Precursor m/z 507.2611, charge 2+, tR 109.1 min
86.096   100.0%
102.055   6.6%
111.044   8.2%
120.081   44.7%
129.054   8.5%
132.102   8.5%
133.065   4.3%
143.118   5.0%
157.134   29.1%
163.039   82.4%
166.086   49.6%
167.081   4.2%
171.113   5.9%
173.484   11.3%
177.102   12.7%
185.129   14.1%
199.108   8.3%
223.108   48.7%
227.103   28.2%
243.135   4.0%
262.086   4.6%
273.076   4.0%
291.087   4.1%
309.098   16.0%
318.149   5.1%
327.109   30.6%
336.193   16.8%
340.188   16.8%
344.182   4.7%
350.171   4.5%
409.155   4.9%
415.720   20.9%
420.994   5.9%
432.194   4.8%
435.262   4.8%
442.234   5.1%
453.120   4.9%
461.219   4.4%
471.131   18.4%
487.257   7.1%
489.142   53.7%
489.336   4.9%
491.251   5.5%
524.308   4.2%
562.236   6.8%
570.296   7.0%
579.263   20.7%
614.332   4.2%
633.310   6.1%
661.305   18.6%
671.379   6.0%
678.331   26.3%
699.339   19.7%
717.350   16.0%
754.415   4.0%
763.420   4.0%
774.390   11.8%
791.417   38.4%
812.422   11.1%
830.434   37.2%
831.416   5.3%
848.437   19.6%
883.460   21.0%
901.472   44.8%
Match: GLM[Oxidation]NFVLGF
Est. probability: 99%
Modified residues: oxidation on M3
Elemental formula: C48H72N10O12S
Matched intensity: 46%
Backbone bonds with an ion: 7 of 8
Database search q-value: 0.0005
Protein: Cell death-inducing p53-target protein 1 (CDIP1, Q9H305)
Residues: 158-166
Taxon: Homo sapiens
Measured neutral mass: 1012.508 Da
Residues the ladder does not order: G1-L2
Identified fragments:
m/z 86.096: immonium L/I
m/z 120.081: immonium F
m/z 143.118: a2+
m/z 166.086: y1+
m/z 171.113: b2+
m/z 223.108: y2+
m/z 262.086: int. M[Oxidation]N
m/z 318.149: b3+
m/z 336.193: y3+
m/z 409.155: int. M[Oxidation]NF
m/z 432.194: b4+
m/z 435.262: y4+
m/z 562.236: b5-NH3+
m/z 579.263: b5+
m/z 614.332: b6-CH4SO+
m/z 661.305: b6-NH3+
m/z 678.331: b6+
m/z 763.420: a7+
m/z 774.390: b7-NH3+
m/z 791.417: b7+
m/z 830.434: b8-H2O+
m/z 831.416: b8-NH3+
m/z 848.437: b8+

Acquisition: The sample was prepared from Homo sapiens. Sample details: run type: fraction series; strain: SK-N-MC expressing HLA-A*02:01; material: cells; health: Ewing sarcoma; treatment: untreated; extract: HLA class I peptides (bb7.2 immunoprecipitation); fraction: 3. Proteolytic digestion was not part of the sample preparation. MS/MS acquired on Orbitrap Fusion.